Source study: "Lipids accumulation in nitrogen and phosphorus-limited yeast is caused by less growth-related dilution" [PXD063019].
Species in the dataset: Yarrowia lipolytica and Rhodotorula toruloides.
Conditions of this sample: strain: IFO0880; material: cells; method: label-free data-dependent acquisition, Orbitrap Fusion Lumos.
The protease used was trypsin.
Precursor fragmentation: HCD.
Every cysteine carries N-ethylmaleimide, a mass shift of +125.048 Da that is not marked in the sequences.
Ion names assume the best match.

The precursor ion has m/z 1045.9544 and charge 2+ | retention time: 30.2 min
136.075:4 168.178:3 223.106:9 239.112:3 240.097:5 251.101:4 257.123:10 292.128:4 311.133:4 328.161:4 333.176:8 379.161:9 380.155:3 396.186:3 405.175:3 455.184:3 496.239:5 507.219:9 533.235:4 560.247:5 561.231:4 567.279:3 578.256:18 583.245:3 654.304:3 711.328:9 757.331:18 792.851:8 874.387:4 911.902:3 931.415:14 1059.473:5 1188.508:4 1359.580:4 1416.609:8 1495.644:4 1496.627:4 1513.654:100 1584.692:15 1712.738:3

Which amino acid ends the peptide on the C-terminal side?
Lysine, i.e. K.

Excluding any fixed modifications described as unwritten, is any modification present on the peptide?
The answer is no.

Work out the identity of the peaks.
imm(Y) 136.075 | a2 223.106 | b2 251.101 | int. QQ 257.123 | int. YQ 292.128 | int. QQA 328.161 | y3 333.176 | b3 379.161 | int. PGGNE 455.184 | y4 496.239 | b4 507.219 | b5-H2O 560.247 | b5-NH3 561.231 | y5 567.279 | b5 578.256 | int. PGGNEQ 583.245 | y6 654.304 | y7 711.328 | y15++ 757.331 | y16++ 792.851 | y8 874.387 | y18-H2O++ 911.902 | y9 931.415 | y10 1059.473 | y11 1188.508 | y13 1359.580 | y14 1416.609 | y15-H2O 1495.644 | y15-NH3 1496.627 | y15 1513.654 | y16 1584.692 | y17 1712.738

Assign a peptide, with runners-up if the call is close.
SYQQAPGGNEQGYGSAYGEK [high]

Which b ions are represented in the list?
b2, b3, b4 and b5.

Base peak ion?
The peak at m/z 1513.654 belongs to y15, i.e. the last 15 residues (PGGNEQGYGSAYGEK), charge 1+.

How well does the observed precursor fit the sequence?
The mass error is -1.7 ppm, as the calculated m/z is 1045.9561.

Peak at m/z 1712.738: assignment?
m/z 1712.738 is due to y17, that is, the last 17 residues (QAPGGNEQGYGSAYGEK), charge 1+.